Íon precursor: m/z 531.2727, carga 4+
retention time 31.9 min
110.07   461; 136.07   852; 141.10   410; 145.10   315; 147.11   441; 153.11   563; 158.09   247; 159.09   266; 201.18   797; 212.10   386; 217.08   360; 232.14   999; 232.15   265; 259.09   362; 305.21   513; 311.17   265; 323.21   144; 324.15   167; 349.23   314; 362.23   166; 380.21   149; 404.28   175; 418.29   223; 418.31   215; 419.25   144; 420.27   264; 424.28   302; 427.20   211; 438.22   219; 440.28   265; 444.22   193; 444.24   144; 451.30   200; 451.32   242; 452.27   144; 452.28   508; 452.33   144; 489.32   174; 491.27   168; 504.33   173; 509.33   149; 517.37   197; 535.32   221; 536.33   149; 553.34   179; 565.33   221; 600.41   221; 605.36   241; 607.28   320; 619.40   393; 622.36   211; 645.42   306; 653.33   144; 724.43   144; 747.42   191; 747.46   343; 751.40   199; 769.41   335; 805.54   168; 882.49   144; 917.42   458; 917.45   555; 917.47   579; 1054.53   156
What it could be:
* [+304.2054]-FTSEIWHPNVYPDGR - 99%
Modified residues: an iTRAQ 8-plex tag on the N-terminus | Elemental formula: C91[13C]7H140N25[15N]O27 | Theoretical neutral mass: 2121.0586 Da | Precursor mass error: +1.4 ppm | Intensity explained: 21% | Cleavages seen: 7 of 14 | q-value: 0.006 | Species: Arachis hypogaea | Neutral mass: 2121.062 Da | Order not shown by the fragments: T2-E4, W6-H7, P8-V10, P12-D13, G14-R15
Assigned peaks:
- y2, 232.14
- y8, 917.45
- b1, 452.28
- b4, 769.41
- y5, 607.28
- a1, 424.28
- y1-NH3, 158.09
- b2-H2O, 535.32
- b4-H2O, 751.40
- y4, 444.22
- b5, 882.49

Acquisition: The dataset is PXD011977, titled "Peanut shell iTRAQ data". Derived from Arachis hypogaea. Conditions of this sample: run type: fraction series; material: shell; extract: high-pH reversed-phase peptide fraction; itraq channels: mixed treatment conditions. Protein digestion was performed with trypsin. The peptides were measured on TripleTOF 5600.